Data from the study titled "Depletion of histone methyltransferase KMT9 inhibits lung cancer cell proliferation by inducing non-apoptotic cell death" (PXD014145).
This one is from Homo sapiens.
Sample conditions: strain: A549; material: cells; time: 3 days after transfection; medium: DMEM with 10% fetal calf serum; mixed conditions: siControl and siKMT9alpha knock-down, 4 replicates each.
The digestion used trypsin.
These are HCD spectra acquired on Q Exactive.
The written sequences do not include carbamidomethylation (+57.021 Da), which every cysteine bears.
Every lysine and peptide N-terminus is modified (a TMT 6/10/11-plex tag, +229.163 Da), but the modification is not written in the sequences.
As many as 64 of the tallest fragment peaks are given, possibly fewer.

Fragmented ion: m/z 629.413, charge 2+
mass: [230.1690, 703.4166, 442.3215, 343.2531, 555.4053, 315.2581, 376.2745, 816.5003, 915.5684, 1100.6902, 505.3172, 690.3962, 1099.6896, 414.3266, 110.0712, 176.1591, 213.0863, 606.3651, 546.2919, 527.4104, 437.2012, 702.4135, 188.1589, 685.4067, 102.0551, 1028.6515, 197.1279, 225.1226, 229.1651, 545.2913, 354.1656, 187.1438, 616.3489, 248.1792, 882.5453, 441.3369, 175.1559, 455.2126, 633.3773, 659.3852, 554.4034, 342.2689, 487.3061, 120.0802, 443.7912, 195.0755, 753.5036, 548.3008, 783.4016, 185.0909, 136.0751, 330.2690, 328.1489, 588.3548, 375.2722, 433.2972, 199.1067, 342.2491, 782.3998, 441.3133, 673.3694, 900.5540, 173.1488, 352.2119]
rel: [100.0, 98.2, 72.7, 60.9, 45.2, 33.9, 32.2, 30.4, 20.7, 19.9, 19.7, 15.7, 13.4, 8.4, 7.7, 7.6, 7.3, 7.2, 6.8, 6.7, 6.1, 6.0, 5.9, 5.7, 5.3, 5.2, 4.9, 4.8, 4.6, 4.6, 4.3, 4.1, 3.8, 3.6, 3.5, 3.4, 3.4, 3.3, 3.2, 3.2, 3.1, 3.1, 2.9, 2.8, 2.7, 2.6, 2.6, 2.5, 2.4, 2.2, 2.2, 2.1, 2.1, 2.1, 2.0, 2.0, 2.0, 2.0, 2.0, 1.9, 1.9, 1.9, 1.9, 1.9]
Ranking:
1. IVLPTEK 0.99
Mods: only the fixed ones
Share of listed intensity explained: 74%
Bonds covered: 6 of 6
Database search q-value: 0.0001
Protein's organism: Homo sapiens
Order not fixed by the main ion series: none
Assigned peaks: tag ion 230.1690 | y4 703.4166 | b2 442.3215 | b1 343.2531 | b3 555.4053 | a1 315.2581 | y1 376.2745 | y5 816.5003 | y6 915.5684 | y2 505.3172 | a2 414.3266 | y3 606.3651 | a3 527.4104 | y4-H2O 685.4067 | Imm-E 102.0551 | b6 882.5453 | y2-H2O 487.3061 | b5 753.5036 | internal PTE 328.1489 | y3-H2O 588.3548 | internal PT 199.1067 | y4++ 352.2119